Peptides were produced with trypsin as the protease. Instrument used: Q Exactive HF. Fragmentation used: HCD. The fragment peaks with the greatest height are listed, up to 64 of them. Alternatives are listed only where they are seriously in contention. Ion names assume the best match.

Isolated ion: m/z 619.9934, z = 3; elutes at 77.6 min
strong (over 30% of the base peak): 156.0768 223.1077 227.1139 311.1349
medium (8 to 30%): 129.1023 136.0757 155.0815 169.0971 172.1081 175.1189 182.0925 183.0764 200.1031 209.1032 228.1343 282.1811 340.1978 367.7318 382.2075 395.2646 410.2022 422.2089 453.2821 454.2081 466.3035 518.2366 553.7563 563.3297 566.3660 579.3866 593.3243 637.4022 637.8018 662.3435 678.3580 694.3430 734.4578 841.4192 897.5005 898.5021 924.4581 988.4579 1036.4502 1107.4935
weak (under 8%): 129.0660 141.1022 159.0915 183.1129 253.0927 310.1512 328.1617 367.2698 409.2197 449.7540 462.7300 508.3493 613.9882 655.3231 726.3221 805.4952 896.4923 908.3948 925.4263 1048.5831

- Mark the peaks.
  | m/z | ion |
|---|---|
| 156.0768 | y1 +H |
| 227.1139 | y2 +A |
| 340.1978 | y3 +I |
| 453.2821 | y4 +I |
| 566.3660 | y5 +L |
| 637.4022 | y6 +A |
| 734.4578 | y7 +P |
| 367.7318 | y7 2+ |
| 805.4952 | y8 +A |
| 1048.5831 | y10 +DQ |
| 593.3243 | y11 2+ +H |
| 200.1031 | b2 +QA |
| 328.1617 | b3 +Q |
| 925.4263 | b8 |
| 209.1032 | y2-H2O |
| 182.0925 | b2-H2O |
| 183.0764 | b2-NH3 |
| 310.1512 | b3-H2O |
| 311.1349 | b3-NH3 |
| 409.2197 | b4-H2O |
| 410.2022 | b4-NH3 |
| 655.3231 | b6-H2O |
| 908.3948 | b8-NH3 |
| 454.2081 | b8-H2O 2+ |
| 1036.4502 | b9-NH3 |
| 518.2366 | b9-H2O 2+ |
| 1107.4935 | b10-NH3 |
| 553.7563 | b10-H2O 2+ |
| 637.8018 | b12-H2O 2+ |
| 694.3430 | b13-H2O 2+ |
| 172.1081 | a2 |
| 613.9882 | precursor-H2O 3+ |
| 141.1022 | int. AP-CO |
| 169.0971 | int. AP |
| 228.1343 | int. QV |
| 253.0927 | int. HD |
| 282.1811 | int. PAL |
| 395.2646 | int. PALI |
| 508.3493 | int. PALII |
| 579.3866 | int. PALIIA |

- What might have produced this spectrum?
  QAQVVM[+15.9949]HDQAPALIIAH
Probability: 0.99

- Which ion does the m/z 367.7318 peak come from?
  The peak at m/z 367.7318 is y7 2+: the last 7 residues (PALIIAH), charge 2+.